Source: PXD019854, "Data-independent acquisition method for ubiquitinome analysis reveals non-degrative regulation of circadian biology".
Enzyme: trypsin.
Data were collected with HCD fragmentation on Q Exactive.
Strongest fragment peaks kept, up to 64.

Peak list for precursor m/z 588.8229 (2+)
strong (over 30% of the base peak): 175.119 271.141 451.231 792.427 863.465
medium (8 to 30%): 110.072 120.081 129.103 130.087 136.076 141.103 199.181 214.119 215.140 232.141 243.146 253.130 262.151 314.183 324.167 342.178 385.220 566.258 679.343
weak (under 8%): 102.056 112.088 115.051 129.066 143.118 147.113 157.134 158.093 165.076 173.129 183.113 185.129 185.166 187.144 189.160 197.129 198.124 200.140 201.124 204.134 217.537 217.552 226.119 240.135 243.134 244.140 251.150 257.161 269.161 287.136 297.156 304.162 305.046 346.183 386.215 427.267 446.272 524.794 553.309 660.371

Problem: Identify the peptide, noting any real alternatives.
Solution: {"AK[GG]ALLDFER": "99%"}

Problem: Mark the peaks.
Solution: 102.056 imm(E); 112.088 imm(R-NH3); 120.081 imm(F); 157.134 int AL-CO; 158.093 y1-NH3; 175.119 y1; 185.129 int AL; 287.136 y2-NH3; 297.156 b2-NH3; 304.162 y2; 314.183 b2; 385.220 b3; 427.267 int K[GG]AL; 451.231 y3; 553.309 y8(2+); 566.258 y4; 679.343 y5; 792.427 y6; 863.465 y7

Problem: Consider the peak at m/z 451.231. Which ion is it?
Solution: The peak at m/z 451.231 is y3: the last 3 residues (FER), charge 1+.

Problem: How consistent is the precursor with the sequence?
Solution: Theoretical m/z 588.8222; mass error +1.2 ppm.

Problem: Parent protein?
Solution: Small G protein signaling modulator 3 (SGSM3, Q96HU1), residues 485 to 493.